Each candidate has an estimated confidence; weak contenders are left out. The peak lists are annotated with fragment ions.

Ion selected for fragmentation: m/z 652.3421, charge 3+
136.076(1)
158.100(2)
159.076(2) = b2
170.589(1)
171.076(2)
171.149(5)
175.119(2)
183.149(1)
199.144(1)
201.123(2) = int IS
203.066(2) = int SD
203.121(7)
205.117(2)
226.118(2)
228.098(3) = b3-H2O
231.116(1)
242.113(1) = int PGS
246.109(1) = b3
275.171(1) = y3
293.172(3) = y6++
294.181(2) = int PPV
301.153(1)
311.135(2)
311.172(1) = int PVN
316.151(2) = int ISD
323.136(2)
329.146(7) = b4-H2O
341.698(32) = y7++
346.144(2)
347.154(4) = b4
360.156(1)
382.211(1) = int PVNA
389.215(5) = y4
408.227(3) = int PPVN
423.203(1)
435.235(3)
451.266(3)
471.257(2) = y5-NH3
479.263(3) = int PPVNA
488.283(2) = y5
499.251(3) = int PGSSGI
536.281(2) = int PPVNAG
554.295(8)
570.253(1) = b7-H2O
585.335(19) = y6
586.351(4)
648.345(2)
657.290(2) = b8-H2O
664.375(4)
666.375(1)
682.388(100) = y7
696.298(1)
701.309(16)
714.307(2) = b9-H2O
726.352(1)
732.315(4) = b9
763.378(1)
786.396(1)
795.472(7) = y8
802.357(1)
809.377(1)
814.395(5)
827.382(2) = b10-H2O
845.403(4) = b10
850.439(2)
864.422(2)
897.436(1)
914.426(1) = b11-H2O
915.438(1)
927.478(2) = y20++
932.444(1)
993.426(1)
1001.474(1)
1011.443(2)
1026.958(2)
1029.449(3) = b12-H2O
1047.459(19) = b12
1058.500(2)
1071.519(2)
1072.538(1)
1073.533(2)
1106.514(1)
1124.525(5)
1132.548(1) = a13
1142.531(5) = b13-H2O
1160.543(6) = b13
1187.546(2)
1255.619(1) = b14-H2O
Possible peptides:
#1 TGSTPGSSGISDLLPPVNAGK: 0.99
Formula: C83H139N23O31; Share of listed intensity explained: 69%; Observed mass: 1954.004 Da

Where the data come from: The biological source of the sample is Maribacter sp. MAR_2009_72. Experimental condition: strain: MAR_2009_72 (DSM 29384); material: cells; medium: HaHa_100V with 0.3 g/L casamino acids; treatment: galactose; dose: 2 g/L; time: harvest at OD600 0.25. Digest: trypsin. Note that the data were acquired on Q Exactive HF with HCD fragmentation.